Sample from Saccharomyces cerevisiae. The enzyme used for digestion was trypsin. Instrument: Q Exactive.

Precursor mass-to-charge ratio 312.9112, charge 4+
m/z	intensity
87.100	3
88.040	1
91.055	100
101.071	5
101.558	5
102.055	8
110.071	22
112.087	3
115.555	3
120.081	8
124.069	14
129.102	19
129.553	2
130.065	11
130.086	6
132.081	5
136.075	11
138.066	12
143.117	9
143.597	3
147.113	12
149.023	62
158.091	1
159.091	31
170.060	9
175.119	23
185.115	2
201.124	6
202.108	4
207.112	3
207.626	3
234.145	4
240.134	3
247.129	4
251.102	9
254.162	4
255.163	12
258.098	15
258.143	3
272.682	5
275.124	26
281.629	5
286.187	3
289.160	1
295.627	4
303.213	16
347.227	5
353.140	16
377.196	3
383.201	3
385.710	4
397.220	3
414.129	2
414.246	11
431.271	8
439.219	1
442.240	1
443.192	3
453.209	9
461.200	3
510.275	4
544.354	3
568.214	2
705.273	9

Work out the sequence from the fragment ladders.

A precursor at m/z 312.9112 with charge 4+ means a neutral mass of 1247.616 Da.

y series, C-terminal residue first, counted from water plus a proton (19.018):
y1 175.119: +156.101 = R
y2 303.213: +128.094 = K
y3 431.271: +128.058 = Q
y4 544.354: +113.083 = L/I
MH+ - last y ion: 704.27 = a gap (residues unknown)

The b series goes from the N-terminus, and its starting value is a proton (1.007):
b2 275.124: +274.117 = a gap consistent with H + H
b3 461.200: +186.076 = W
b5 705.273: +244.073 = perhaps D + E, or M(+15.99) + P (order unknown)

Combined: {274.117}W{244.073}LQKR. These steps give only the mass of each gap. L stands for leucine or isoleucine, which have the same mass.

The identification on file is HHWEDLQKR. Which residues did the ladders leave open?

274.117: HH, 274.118 by calculation
244.073: ED, 244.070 by calculation
The whole peptide comes to 1247.616 Da, against 1247.616 measured.

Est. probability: 99%
Assignments: 175.12 [y1] | 303.21 [y2] | 431.27 [y3] | 544.35 [y4] | 272.68 [y4^2] | 275.12 [b2] | 138.07 [b2^2] | 461.20 [b3] | 295.63 [b4^2] | 705.27 [b5] | 353.14 [b5^2] | 158.09 [y1-NH3] | 286.19 [y2-NH3] | 143.60 [y2-NH3^2] | 414.25 [y3-NH3] | 207.63 [y3-NH3^2] | 385.71 [y6-H2O^2] | 443.19 [b3-H2O] | 247.13 [a2] | 568.21 [int. HWED] | 88.04 [immonium D] | 101.07 [immonium Q] | 102.06 [immonium E] | 110.07 [immonium H] | 112.09 [immonium R-NH3] | 159.09 [immonium W]